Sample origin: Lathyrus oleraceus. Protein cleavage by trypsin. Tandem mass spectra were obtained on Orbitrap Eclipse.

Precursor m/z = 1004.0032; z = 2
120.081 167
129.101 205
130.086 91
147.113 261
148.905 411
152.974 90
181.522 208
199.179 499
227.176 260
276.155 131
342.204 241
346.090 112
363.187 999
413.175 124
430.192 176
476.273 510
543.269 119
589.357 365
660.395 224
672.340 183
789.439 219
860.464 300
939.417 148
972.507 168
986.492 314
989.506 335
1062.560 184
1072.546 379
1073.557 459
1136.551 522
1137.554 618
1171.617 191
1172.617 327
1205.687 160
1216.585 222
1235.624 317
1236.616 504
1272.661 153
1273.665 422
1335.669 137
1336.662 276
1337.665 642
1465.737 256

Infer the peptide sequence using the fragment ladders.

The precursor at m/z 1004.0032, charge 2+, has a neutral mass of 2005.992 Da.

Stepping through the y ions from the C-terminus, beginning from water plus a proton (19.018):
y1 147.113: +128.095 = K
y2 276.155: +129.042 = E
y3 363.187: +87.032 = S
y4 476.273: +113.086 = L/I
y5 589.357: +113.084 = L/I
y6 660.395: +71.038 = A
y7 789.439: +129.044 = E
y8 860.464: +71.025 = A
y9 989.506: +129.042 = E
y10 1136.551: +147.045 = M(+15.99)
y11 1235.624: +99.073 = V
y12 1336.662: +101.038 = T
Remainder from the last y ion to MH+: 670.34 = a gap of unknown composition

With a proton (1.007) as the starting point, the b ladder from the N-terminus reads:
b2 227.176: +226.169 = a gap consistent with L/I + L/I
b3 342.204: +115.028 = D
b5 543.269: +201.065 = maybe N + S; order not shown

From b 543.269, y 1336.662 and the neutral mass: 128.08 = Q

Result: [226.169 Da]D[201.065 Da]QTVM[Oxidation]EAEALLSEK, incomplete where a mass is shown. Read L as L or I.

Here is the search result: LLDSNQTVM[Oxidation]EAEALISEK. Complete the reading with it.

The gap of 226.169 is LL, calculated 226.168.
The gap of 201.065 is SN, calculated 201.075.
Calculated mass 2005.988 Da; observed 2005.992 Da.

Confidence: 99%
Peak annotations: 129.101: y1-H2O, 130.086: y1-NH3, 147.113: y1, 199.179: a2, 227.176: b2, 276.155: y2, 342.204: b3, 363.187: y3, 430.192: int. LDSN, 476.273: y4, 543.269: b5, 589.357: y5, 660.395: y6, 789.439: y7, 860.464: y8, 972.507: y9-NH3, 989.506: y9, 1072.546: y10-CH4SO, 1073.557: y10-CH4SO M+1, 1136.551: y10, 1137.554: y10 M+1, 1171.617: y11-CH4SO, 1235.624: y11, 1272.661: y12-CH4SO, 1336.662: y12